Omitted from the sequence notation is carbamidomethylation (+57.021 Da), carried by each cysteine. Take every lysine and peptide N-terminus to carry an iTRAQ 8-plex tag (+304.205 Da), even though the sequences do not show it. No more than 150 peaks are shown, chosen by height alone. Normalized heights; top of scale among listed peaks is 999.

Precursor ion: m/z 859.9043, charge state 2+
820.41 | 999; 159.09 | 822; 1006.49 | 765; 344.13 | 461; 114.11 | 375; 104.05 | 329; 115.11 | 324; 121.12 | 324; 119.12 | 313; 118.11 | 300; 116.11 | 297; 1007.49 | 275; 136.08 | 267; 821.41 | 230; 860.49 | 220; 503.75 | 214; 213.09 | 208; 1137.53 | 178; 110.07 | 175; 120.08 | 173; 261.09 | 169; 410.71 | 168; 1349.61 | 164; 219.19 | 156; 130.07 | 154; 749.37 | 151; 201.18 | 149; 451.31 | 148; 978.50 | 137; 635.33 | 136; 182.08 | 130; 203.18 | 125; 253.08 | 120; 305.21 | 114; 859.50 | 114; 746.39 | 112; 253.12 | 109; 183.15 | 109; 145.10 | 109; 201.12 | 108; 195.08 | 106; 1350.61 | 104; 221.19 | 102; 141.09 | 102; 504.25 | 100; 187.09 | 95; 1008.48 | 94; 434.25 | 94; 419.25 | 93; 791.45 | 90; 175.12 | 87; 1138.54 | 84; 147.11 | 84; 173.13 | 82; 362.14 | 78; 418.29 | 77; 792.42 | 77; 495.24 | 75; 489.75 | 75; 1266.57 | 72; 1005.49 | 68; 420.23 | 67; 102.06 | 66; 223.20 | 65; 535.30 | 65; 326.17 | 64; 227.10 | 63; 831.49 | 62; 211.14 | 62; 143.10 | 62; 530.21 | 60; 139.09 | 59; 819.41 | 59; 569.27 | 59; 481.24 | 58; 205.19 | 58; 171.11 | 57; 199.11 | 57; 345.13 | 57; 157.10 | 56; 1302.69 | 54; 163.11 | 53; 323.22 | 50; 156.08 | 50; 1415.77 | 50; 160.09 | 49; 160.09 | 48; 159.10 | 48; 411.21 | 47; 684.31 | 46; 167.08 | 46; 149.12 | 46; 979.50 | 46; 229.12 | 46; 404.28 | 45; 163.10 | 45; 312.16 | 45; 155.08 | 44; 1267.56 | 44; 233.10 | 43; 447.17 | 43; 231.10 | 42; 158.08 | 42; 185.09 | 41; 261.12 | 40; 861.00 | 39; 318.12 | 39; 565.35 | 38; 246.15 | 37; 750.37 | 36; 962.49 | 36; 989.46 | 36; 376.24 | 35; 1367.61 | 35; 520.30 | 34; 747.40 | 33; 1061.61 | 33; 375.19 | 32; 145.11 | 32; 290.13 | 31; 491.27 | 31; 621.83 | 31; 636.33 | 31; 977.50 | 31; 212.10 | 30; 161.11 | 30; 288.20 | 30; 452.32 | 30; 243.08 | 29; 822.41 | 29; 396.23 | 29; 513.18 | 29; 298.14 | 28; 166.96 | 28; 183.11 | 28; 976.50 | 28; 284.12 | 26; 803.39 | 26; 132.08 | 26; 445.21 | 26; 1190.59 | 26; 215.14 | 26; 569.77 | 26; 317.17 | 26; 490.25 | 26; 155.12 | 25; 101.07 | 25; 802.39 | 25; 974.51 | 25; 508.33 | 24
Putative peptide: NTDNAWMETVAY
Confidence: 99%
Alternatives: -
Modified residues: only the fixed ones
Theoretical neutral mass: 1717.7924 Da
Error: +0.9 ppm
Intensity explained: 52%
Protein: Putative ADP-ribose pyrophosphatase, mitochondrial (C7M84_015852, A0A423U9J0)
Species: Penaeus vannamei
Cleavage: one end was not made by the enzyme
Ions assigned: [(102.06, "E immonium"), (104.05, "M immonium"), (114.11, "reporter ion"), (115.11, "reporter ion"), (116.11, "reporter ion"), (118.11, "reporter ion"), (119.12, "reporter ion"), (121.12, "reporter ion"), (136.08, "Y immonium"), (159.09, "W immonium"), (160.09, "W immonium M+1"), (182.08, "y1"), (253.12, "y2"), (344.13, "int MET-18"), (345.13, "int MET-18 M+1"), (362.14, "int MET"), (419.25, "b1"), (447.17, "int WME"), (520.30, "b2"), (635.33, "b3"), (636.33, "b3 M+1"), (749.37, "b4"), (750.37, "b4 M+1"), (803.39, "b5-17"), (820.41, "b5"), (821.41, "b5 M+1"), (822.41, "b5 M+2"), (978.50, "a6"), (979.50, "a6 M+1"), (989.46, "b6-17"), (1006.49, "b6"), (1007.49, "b6 M+1"), (1137.53, "b7"), (1138.54, "b7 M+1"), (1266.57, "b8"), (1349.61, "b9-18"), (1350.61, "b9-18 M+1"), (1367.61, "b9")]

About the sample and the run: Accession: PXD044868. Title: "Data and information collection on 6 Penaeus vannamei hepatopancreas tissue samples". The material is from Penaeus vannamei. Experimental condition: material: hepatopancreas; treatment: white spot syndrome virus infection; time: 12 h post infection. Protein digestion was performed with trypsin. Run on Q Exactive HF.